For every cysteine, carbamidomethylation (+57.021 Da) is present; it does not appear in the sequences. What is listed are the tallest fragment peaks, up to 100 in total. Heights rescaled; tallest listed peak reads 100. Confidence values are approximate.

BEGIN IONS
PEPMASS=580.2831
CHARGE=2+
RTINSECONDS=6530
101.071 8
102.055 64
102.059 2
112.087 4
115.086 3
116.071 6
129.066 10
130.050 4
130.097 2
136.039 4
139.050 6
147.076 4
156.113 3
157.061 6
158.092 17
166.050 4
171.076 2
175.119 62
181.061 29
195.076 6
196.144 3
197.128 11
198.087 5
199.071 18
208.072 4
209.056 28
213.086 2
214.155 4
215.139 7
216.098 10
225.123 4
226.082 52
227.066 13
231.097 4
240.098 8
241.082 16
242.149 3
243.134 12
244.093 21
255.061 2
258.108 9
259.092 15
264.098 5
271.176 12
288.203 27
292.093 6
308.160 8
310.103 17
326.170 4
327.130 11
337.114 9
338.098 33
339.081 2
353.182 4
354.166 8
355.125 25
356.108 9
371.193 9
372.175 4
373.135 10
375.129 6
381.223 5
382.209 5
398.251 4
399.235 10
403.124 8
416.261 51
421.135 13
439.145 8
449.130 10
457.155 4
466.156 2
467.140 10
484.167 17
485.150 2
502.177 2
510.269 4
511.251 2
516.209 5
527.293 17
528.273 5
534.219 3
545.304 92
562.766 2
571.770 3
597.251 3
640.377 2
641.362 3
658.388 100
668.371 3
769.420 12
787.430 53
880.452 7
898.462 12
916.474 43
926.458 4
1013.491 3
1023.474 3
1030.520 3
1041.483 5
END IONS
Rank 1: ENEELEQIR (80%) or ENEELEQLR (20%)
Leucine and isoleucine cannot be told apart here.
Identified fragments (best match): 101.071 is Q immonium | 102.055 is a1 | 112.087 is R-NH3 immonium | 158.092 is y1-NH3 | 175.119 is y1 | 214.155 is QI-CO internal | 215.139 is EL-CO internal | 216.098 is a2 | 225.123 is EL-H2O internal | 226.082 is b2-H2O | 227.066 is b2-NH3 | 231.097 is EE-CO internal | 240.098 is EQ-H2O internal | 241.082 is EE-H2O internal | 242.149 is QI internal | 243.134 is EL internal | 244.093 is b2 | 258.108 is EQ internal | 259.092 is EE internal | 271.176 is y2-NH3 | 288.203 is y2 | 353.182 is LEQ-H2O internal | 354.166 is EEL-H2O internal | 355.125 is b3-H2O | 356.108 is b3-NH3 | 371.193 is LEQ internal | 372.175 is EEL internal | 373.135 is b3 | 398.251 is y3-H2O | 399.235 is y3-NH3 | 416.261 is y3 | 484.167 is b4-H2O | 485.150 is b4-NH3 | 502.177 is b4 | 527.293 is y4-H2O | 528.273 is y4-NH3 | 545.304 is y4 | 571.770 is precursor-NH3^2+ | 597.251 is b5-H2O | 640.377 is y5-H2O | 641.362 is y5-NH3 | 658.388 is y5 | 769.420 is y6-H2O | 787.430 is y6 | 898.462 is y7-H2O | 916.474 is y7 | 1013.491 is y8-NH3 | 1030.520 is y8

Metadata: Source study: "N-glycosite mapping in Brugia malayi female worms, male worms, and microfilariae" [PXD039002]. Species: Brugia malayi. The peptides result from digestion with trypsin. MS/MS acquired on Q Exactive.